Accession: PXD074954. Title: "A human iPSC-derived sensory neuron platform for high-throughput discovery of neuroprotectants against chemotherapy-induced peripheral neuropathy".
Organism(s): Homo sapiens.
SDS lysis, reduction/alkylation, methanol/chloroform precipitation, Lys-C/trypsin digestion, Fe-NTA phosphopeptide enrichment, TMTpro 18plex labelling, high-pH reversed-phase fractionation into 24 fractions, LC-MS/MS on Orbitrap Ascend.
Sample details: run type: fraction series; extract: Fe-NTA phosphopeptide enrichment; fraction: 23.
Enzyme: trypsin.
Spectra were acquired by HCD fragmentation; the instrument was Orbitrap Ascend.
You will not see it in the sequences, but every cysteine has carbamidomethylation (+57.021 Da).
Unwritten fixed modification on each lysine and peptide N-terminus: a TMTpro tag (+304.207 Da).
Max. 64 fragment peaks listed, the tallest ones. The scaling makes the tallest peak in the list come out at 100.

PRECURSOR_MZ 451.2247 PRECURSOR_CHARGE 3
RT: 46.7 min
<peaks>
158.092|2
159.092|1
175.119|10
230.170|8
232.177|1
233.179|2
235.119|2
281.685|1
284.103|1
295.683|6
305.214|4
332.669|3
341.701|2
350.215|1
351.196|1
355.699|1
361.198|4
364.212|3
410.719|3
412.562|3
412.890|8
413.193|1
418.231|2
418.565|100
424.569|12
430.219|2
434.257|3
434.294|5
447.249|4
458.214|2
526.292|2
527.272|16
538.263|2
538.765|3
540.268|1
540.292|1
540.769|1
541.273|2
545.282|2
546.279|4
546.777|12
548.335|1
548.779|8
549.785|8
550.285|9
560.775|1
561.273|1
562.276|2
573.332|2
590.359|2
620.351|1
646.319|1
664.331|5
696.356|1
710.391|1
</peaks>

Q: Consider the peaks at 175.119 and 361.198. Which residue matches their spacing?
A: Delta = 186.079; match: tryptophan (W) (residue mass 186.079).

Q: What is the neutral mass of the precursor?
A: The calculation (m/z − 1.00728) × 3 returns 1350.652 Da.

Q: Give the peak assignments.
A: 175.119 y1 +R; 361.198 y2 +W; 434.257 b1 +E; 590.359 b2 +R; 295.683 b2^2+; 364.212 b3^2+ +H; 158.092 y1-NH3; 430.219 y3-H3PO4; 527.272 y4-H3PO4; 664.331 y5-H3PO4; 332.669 y5-H3PO4^2+; 410.719 y6-H3PO4^2+; 573.332 b2-NH3; 710.391 b3-NH3; 355.699 b3-NH3^2+; 447.249 b5-H3PO4^2+; 540.292 b6-H3PO4^2+; 418.565 precursor-H3PO4^3+; 235.119 internal HP; 159.092 W immonium; 305.214 cleaved tag

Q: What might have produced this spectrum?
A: ERHPS[Phospho]WR - high, 99%